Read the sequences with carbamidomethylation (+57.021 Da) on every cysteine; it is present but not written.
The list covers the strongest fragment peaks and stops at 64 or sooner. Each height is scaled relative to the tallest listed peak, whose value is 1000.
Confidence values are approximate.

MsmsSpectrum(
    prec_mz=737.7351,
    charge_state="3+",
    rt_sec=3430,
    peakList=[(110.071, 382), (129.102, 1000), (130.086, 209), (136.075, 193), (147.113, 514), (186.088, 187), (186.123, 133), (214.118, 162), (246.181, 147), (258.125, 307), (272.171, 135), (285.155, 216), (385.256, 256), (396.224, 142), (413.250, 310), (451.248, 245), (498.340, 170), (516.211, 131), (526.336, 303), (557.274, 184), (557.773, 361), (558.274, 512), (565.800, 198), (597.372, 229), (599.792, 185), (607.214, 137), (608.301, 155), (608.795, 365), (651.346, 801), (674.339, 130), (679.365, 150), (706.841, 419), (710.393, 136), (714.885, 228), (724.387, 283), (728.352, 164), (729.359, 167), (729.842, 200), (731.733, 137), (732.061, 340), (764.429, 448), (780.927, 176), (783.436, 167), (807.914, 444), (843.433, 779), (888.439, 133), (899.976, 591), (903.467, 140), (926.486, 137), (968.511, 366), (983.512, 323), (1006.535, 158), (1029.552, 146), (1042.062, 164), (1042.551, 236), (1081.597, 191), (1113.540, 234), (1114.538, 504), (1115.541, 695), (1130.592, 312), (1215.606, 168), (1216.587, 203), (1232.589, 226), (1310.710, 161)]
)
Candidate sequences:
#1 KANVIAGEAGGITQHIGAYNVK	near certain
Chemical formula: C97H159N29O30; Precursor mass error: +1.2 ppm; Explained intensity: 65%; From protein: Translation initiation factor IF-2 (infB, A0A139KU12); Location: 559-580
What each peak is: {"y(1)": 147.11, "y(2)": 246.18, "y(6)": 651.35, "y(7)": 764.43, "y(8)++": 451.25, "y(9)": 1029.55, "y(10)": 1130.59, "y(10)++": 565.80, "y(13)++": 679.37, "y(14)++": 714.89, "y(16)++": 807.91, "y(17)++": 843.43, "y(18)++": 899.98, "y(20)++": 1006.54, "y(21)++": 1042.06, "b(4)": 413.25, "b(5)": 526.34, "b(6)": 597.37, "b(8)": 783.44, "b(11)": 968.51, "b(12)": 1081.60, "b(14)": 1310.71, "b(15)++": 724.39, "b(16)++": 780.93, "b(19)++": 926.49, "b(20)++": 983.51, "y(1)-H2O": 129.10, "y(1)-NH3": 130.09, "b(4)-NH3": 396.22, "a(4)": 385.26, "a(5)": 498.34, "precursor-H2O+++": 731.73, "precursor-NH3+++": 732.06, "internal AN": 186.09, "internal NV-CO": 186.12, "internal NV": 214.12, "internal ANV": 285.16, "imm H": 110.07, "imm Y": 136.08}

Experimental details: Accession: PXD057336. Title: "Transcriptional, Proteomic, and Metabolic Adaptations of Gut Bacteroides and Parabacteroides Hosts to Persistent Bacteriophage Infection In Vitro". Digestion: trypsin. These are HCD spectra acquired on Orbitrap Exploris 480.